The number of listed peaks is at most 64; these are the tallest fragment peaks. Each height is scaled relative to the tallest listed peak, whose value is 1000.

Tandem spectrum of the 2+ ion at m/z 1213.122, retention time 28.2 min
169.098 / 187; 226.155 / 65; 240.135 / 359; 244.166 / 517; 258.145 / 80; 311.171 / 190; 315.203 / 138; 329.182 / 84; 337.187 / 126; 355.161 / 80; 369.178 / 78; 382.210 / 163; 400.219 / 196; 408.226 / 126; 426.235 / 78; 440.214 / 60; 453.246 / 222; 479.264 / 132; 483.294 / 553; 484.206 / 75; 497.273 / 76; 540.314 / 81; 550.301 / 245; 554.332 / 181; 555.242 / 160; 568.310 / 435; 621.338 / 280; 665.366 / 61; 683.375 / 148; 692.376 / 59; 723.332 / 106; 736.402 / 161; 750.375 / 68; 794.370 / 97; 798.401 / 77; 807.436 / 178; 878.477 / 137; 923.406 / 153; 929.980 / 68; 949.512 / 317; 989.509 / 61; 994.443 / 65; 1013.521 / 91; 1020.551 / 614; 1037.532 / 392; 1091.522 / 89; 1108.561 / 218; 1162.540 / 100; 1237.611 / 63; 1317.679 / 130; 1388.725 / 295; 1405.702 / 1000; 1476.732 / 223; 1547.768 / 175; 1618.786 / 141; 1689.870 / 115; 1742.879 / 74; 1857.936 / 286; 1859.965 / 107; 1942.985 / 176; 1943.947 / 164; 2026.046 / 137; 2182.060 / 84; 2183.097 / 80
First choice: KEAAPAPAAAAAPAEAPAADEAPAAPK
P(correct): 99%
PTMs: none
Theoretical neutral mass: 2424.2285 Da
Matched intensity: 83%
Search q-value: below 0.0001
Protein match: Uncharacterized protein (FUG_LOCUS421355, A0A2H3HCL8)
Protein positions: 237-263
Species: Gibberella zeae
Order not shown by the fragments: K1-E2, P13-A14, P17-A19, P23-A24, P26-K27
Fragment annotation:
244.166 y_2
315.203 y_3
483.294 y_5
554.332 y_6
683.375 y_7
798.401 y_8
1037.532 y_11
1108.561 y_12
1237.611 y_13
1405.702 y_15
1476.732 y_16
1547.768 y_17
1689.870 y_19
1857.936 y_21
2026.046 y_23
1013.521 y_23++
258.145 b_2
329.182 b_3
400.219 b_4
497.273 b_5
568.310 b_6
665.366 b_7
736.402 b_8
807.436 b_9
878.477 b_10
949.512 b_11
1020.551 b_12
1317.679 b_15
1388.725 b_16
1742.879 b_20
2182.060 b_25
226.155 y_2-H2O
240.135 b_2-H2O
311.171 b_3-H2O
382.210 b_4-H2O
479.264 b_5-H2O
550.301 b_6-H2O
540.314 a_6
169.098 internal-AP
337.187 internal-APAP
355.161 internal-PAAD
369.178 internal-EAAP
408.226 internal-PAPAA
453.246 internal-PAAAAA
484.206 internal-PAADE
555.242 internal-PAADEA

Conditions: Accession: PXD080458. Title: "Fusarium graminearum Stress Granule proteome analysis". Source species: Fusarium graminearum. The sample: extract: stress granule-enriched fraction. Proteolytic enzyme: trypsin. Instrument used: Q Exactive.